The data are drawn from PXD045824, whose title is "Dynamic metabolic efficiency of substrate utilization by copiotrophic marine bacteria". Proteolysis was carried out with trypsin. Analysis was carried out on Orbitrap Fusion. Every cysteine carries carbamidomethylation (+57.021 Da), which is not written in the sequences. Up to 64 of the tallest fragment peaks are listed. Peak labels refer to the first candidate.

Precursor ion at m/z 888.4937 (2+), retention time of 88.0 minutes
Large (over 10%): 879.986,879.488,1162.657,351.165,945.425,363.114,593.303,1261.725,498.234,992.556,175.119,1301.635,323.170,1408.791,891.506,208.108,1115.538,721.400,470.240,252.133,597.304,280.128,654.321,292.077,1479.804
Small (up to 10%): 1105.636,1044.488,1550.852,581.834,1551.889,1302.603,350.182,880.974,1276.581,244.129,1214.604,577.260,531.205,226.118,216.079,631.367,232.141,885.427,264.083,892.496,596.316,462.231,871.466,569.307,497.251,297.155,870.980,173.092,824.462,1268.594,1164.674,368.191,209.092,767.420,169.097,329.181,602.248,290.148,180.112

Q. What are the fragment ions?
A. {"y1 +R": 175.119, "y2 +G": 232.141, "y5 +PTY": 593.303, "y6 +K": 721.400, "y8 +GI": 891.506, "y9 +T": 992.556, "y10 +I": 1105.636, "y11 +G": 1162.657, "y11++": 581.834, "y12 +V": 1261.725, "y12++": 631.367, "y13 +F": 1408.791, "y15 +AA": 1550.852, "y16++ +P": 824.462, "b2 +QP": 226.118, "b3 +A": 297.155, "b4 +A": 368.191, "b2-H2O": 208.108, "b2-NH3": 209.092, "b3-NH3": 280.128, "b4-H2O": 350.182, "b4-NH3": 351.165, "b5-H2O": 497.251, "b5-NH3": 498.234, "b6-H2O": 596.316, "b6-NH3": 597.304, "b7-NH3": 654.321, "prec-H2O++": 879.488, "prec-NH3++": 879.986, "internal PA": 169.097, "internal GITG": 329.181}

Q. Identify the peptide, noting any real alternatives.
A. QPAAFVGITGIKPTYGR
ID confidence: firm, 99%
Probably mixed in: CMAISVAVPVGDDTADR, 2+, precursor 888.91. Ions: y2 290.148, b2 292.077, b3 363.114, y4 462.231, y5 577.260, y9 945.425, y10 1044.488, y11 1115.538, y12 1214.604, y13 1301.635